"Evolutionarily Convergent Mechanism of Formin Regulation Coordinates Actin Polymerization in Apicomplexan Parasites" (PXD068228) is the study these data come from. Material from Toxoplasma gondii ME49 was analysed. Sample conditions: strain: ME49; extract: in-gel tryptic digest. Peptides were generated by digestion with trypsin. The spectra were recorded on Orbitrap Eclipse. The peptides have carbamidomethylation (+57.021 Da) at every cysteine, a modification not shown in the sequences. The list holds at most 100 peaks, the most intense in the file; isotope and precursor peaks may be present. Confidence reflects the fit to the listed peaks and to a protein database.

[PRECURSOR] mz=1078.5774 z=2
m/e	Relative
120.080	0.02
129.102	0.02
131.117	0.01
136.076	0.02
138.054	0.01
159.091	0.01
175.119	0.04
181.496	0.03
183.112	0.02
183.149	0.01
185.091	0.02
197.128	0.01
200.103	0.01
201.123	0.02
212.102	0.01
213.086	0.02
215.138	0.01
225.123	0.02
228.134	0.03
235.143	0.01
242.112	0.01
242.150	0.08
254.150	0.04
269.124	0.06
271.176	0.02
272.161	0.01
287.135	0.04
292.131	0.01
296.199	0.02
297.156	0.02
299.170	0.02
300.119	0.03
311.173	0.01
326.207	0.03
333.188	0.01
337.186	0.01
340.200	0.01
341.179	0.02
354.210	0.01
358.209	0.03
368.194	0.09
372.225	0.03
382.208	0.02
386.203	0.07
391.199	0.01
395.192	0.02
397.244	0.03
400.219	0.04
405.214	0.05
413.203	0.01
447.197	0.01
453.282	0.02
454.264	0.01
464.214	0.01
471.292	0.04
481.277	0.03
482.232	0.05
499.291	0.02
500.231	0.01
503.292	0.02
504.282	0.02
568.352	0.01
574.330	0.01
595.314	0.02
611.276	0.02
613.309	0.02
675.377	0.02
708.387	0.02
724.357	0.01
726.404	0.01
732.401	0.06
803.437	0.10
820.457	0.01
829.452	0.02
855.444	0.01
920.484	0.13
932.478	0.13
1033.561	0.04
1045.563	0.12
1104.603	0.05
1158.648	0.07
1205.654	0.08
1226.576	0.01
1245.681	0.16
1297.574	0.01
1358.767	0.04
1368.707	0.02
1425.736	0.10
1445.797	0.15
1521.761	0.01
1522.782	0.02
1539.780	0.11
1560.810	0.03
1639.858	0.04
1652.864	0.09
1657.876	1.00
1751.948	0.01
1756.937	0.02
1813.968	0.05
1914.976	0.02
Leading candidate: IQYVLNGYTALPVLEGYSR (firm, 99%)
PTMs: none | Elemental formula: C100H154N24O29 | Theoretical neutral mass: 2155.1314 Da | Error: +4.1 ppm | Backbone bonds with an ion: 14 of 18 | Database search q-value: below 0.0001 | Source protein: Uncharacterized protein (TGME49_309760, A0A125YL18) | Location: 146-164 | Measured neutral mass: 2155.140 Da
Fragment assignments: 175.119 = y1, 482.232 = y4, 611.276 = y5, 724.357 = y6, 920.484 = y8, 1033.561 = y9, 1104.603 = y10, 1205.654 = y11, 1368.707 = y12, 1425.736 = y13, 1539.780 = y14, 1652.864 = y15, 1751.948 = y16, 1914.976 = y17, 242.150 = b2, 405.214 = b3, 504.282 = b4, 1521.761 = y14-H2O, 225.123 = b2-NH3, 1657.876 = b15-NH3, 197.128 = int(PV), 228.134 = int(LN), 292.131 = int(QY), 391.199 = int(QYV), 136.076 = imm. Y